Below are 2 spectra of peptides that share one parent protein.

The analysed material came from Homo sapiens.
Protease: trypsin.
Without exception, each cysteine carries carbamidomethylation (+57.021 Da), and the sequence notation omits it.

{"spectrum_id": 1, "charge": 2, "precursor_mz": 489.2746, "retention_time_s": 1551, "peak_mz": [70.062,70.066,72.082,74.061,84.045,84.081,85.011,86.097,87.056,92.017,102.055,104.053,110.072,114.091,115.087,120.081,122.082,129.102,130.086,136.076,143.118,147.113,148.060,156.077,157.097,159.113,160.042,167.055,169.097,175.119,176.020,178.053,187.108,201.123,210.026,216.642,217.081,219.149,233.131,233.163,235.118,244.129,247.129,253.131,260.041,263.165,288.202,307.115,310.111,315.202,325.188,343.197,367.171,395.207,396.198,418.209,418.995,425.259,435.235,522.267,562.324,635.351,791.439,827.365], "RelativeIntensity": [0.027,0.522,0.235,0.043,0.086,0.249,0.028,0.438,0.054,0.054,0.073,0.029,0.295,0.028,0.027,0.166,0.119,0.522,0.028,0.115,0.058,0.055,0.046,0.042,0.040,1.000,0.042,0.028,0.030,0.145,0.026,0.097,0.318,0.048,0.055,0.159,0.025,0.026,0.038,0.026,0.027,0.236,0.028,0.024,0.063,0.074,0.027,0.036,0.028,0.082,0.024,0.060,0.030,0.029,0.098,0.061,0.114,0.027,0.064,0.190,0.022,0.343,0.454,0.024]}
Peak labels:
175.12  y1 +R
435.24  y3 +PY
522.27  y4 +S
635.35  y5 +I
791.44  y7 +GV
187.11  b2 +SV
244.13  b3 +G
343.20  b4 +V
418.21  y3-NH3
169.10  b2-H2O
325.19  b4-H2O
159.11  a2
315.20  a4
129.10  internal VG-CO
157.10  internal VG
201.12  internal IS
70.07  imm(P)
72.08  imm(V)
86.10  imm(L/I)
136.08  imm(Y)
Putative peptide: SVGVISPYR, 99%

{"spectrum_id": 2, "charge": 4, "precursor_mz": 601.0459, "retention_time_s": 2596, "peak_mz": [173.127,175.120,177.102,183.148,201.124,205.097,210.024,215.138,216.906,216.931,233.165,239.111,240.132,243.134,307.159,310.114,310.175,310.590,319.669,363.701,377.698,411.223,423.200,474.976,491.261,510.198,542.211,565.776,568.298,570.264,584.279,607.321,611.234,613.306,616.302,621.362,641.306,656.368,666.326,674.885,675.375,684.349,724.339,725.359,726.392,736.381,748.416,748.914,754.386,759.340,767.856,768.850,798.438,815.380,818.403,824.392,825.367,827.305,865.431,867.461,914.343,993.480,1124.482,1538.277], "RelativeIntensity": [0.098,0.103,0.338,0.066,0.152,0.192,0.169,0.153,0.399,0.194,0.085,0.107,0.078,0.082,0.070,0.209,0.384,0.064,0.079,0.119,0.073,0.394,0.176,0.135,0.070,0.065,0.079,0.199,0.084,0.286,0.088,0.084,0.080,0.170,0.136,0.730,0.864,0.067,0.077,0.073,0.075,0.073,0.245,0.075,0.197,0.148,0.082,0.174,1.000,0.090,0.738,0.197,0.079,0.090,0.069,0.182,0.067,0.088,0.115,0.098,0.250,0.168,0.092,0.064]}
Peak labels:
310.18  y2 +YK
411.22  y3 +T
621.36  y5 +PI
736.38  y6 +D
865.43  y7 +E
993.48  y8 +Q
565.78  y9++ +H
616.30  y10++ +T
724.34  y12++ +SE
767.86  y13++ +S
824.39  y14++ +L
310.11  b3 +GDH
423.20  b4 +L
570.26  b5 +F
641.31  b6 +A
754.39  b7 +L
377.70  b7++
867.46  b8 +L
759.34  y13-NH3++
815.38  y14-H2O++
613.31  a6
726.39  a7
173.13  internal LS-CO
201.12  internal LS
215.14  internal IT
Putative peptide: GDHLFALLSSETHQEDPITYK, 99%

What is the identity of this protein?
Helicase MOV-10 (MOV10, Q9HCE1).

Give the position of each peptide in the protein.
GDHLFALLSSETHQEDPITYK (394-414), SVGVISPYR (826-834).

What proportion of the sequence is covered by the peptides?
They account for 30 of the protein's 1003 residues (3%).